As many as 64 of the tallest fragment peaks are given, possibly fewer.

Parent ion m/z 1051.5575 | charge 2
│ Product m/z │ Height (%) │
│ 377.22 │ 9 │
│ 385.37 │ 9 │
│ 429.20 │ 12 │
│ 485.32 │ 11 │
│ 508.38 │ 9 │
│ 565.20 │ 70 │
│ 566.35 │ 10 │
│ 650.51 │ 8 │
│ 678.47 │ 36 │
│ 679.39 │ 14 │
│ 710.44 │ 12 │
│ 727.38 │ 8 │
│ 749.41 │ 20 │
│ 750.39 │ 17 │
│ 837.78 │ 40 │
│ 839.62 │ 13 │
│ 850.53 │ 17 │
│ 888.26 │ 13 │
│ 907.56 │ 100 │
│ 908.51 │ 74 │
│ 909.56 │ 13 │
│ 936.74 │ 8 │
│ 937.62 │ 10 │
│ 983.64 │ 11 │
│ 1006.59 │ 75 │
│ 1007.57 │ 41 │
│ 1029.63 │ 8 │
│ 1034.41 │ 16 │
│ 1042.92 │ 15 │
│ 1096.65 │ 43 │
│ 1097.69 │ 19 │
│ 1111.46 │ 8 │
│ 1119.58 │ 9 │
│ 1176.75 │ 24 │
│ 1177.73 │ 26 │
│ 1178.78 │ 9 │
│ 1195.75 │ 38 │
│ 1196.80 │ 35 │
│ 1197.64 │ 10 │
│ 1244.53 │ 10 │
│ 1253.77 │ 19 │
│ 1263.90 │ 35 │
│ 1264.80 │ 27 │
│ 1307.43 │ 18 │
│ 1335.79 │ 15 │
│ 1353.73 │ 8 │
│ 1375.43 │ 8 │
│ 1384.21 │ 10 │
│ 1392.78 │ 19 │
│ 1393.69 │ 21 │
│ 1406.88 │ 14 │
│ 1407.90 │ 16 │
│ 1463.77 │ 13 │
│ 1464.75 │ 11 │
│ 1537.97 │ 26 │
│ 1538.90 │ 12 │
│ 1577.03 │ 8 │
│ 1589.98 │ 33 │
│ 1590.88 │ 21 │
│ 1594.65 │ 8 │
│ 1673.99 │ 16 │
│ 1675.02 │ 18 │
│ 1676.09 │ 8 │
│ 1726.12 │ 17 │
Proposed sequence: VIDTPLAESGIVGTAIGMAMR [99%]
Mods: none
Precursor mass error: +4.4 ppm
Share of listed intensity explained: 79%
Bond coverage: 14 of 20
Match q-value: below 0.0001
Ion assignments: 377.22 (y3); 429.20 (b4); 508.38 (b5-18 or y4); 565.20 (y5); 566.35 (y5 M+1); 678.47 (y6); 679.39 (y6 M+1); 710.44 (b7); 749.41 (y7); 837.78 (y17^2); 839.62 (b8); 850.53 (y8); 888.26 (y18^2); 907.56 (y9); 908.51 (y9 M+1); 936.74 (y19-18^2); 983.64 (b10); 1006.59 (y10); 1007.57 (y10 M+1); 1042.92 (precursor-18^2); 1096.65 (b11); 1097.69 (b11 M+1); 1119.58 (y11); 1176.75 (y12); 1177.73 (b12-18); 1178.78 (b12-18 M+1); 1195.75 (b12); 1196.80 (b12 M+1); 1263.90 (y13); 1264.80 (y13 M+1); 1335.79 (b14-18); 1353.73 (b14); 1392.78 (y14); 1393.69 (y14 M+1); 1406.88 (b15-18); 1463.77 (y15); 1464.75 (y15 M+1); 1537.97 (b16); 1538.90 (b16 M+1); 1673.99 (y17); 1675.02 (y17 M+1); 1726.12 (b18)

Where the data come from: The sample analysed here came from Cutibacterium granulosum DSM 20700. The peptides come from proteins digested with trypsin. The peptide ions were fragmented by CID; the mass spectrometer was Orbitrap Fusion Lumos. Fragment m/z values are accurate only to about 0.5.